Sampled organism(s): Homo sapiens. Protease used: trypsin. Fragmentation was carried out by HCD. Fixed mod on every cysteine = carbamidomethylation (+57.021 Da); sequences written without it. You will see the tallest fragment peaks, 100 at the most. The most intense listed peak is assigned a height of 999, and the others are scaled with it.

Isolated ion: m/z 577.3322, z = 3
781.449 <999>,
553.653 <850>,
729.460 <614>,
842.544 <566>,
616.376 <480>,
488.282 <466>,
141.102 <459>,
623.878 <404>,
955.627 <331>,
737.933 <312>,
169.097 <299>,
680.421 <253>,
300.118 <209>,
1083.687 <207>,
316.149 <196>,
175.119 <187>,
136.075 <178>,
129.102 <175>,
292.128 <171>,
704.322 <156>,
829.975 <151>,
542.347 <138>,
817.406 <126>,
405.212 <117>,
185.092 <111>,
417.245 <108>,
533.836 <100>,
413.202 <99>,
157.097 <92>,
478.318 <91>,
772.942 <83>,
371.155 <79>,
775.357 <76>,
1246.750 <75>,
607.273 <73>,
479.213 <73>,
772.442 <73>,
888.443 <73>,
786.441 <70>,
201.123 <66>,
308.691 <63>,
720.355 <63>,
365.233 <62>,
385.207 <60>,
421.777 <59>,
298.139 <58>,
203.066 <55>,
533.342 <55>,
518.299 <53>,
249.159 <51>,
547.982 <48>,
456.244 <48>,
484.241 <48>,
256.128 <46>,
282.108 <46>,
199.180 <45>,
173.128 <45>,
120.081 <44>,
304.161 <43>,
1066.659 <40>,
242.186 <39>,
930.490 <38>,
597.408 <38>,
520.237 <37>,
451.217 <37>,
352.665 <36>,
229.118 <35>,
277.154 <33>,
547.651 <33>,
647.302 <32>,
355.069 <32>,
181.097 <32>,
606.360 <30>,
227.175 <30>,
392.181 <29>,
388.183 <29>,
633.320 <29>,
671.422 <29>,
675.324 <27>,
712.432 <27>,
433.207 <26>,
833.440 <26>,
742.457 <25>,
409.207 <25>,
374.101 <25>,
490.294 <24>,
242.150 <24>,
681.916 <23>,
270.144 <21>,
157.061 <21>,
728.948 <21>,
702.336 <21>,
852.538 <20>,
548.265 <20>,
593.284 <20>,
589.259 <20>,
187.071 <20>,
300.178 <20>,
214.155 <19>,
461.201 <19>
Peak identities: 175.119 (y1); 304.161 (y2); 417.245 (y3); 488.282 (y4); 616.376 (y5); 308.691 (y5^2); 729.460 (y6); 365.233 (y6^2); 842.544 (y7); 421.777 (y7^2); 955.627 (y8); 478.318 (y8^2); 1083.687 (y9); 542.347 (y9^2); 1246.750 (y10); 623.878 (y10^2); 680.421 (y11^2); 737.933 (y12^2); 781.449 (y13^2); 829.975 (y14^2); 553.653 (y14^3); 169.097 (b2); 256.128 (b3); 371.155 (b4); 484.241 (b5); 647.302 (b6); 775.357 (b7); 888.443 (b8); 300.178 (y5-NH3^2); 712.432 (y6-NH3); 1066.659 (y9-NH3); 533.342 (y9-H2O^2); 533.836 (y9-NH3^2); 772.442 (y13-H2O^2); 772.942 (y13-NH3^2); 141.102 (a2); 456.244 (a5); 157.097 (int. PS-CO); 185.092 (int. PS); 199.180 (int. II-CO); 201.123 (int. DL-CO); 203.066 (int. SD); 214.155 (int. QI-CO); 227.175 (int. II); 229.118 (int. DL); 242.150 (int. QI); 242.186 (int. LK); 249.159 (int. LY-CO); 277.154 (int. LY); 282.108 (int. PSD-H2O); 292.128 (int. YQ); 298.139 (int. SDL-H2O); 300.118 (int. PSD); 316.149 (int. SDL); 392.181 (int. DLY); 405.212 (int. LYQ); 413.202 (int. PSDL); 479.213 (int. SDLY); 518.299 (int. LYQI); 520.237 (int. DLYQ); 704.322 (int. PSDLYQ); 136.075 (imm(Y))
Possible identities:
#1 APSDLYQIILKALER (0.99)
Mods: none | Monoisotopic mass: 1728.9774 Da | Share of listed intensity explained: 87% | From protein: Calpain-1 catalytic subunit (CAPN1, P07384) | Location: 230-244 | Species: Homo sapiens | Measured neutral mass: 1728.975 Da